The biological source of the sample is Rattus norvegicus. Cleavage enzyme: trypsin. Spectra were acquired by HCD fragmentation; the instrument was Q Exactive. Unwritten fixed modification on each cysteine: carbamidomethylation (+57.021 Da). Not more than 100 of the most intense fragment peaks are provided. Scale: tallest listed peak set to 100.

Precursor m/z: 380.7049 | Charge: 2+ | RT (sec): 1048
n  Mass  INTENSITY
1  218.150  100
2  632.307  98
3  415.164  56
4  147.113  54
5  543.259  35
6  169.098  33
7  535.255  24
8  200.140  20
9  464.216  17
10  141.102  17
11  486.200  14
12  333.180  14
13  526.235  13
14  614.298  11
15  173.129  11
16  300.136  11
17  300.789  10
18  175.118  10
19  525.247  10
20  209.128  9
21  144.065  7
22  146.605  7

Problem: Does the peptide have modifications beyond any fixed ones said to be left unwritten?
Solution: None to report.

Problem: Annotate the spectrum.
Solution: y1 (147.113); y2 (218.150); y3 (333.180); y4 (464.216); y5 (535.255); y6 (632.307); b5 (543.259); b6 (614.298); y2-H2O (200.140); b2-NH3 (209.128); b5-H2O (525.247); b5-NH3 (526.235); int PA-CO (141.102); int PA (169.098); int PAM (300.136); int PAMD (415.164); int PAMDA (486.200)

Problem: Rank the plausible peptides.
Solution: KPAMDAK, probability 0.99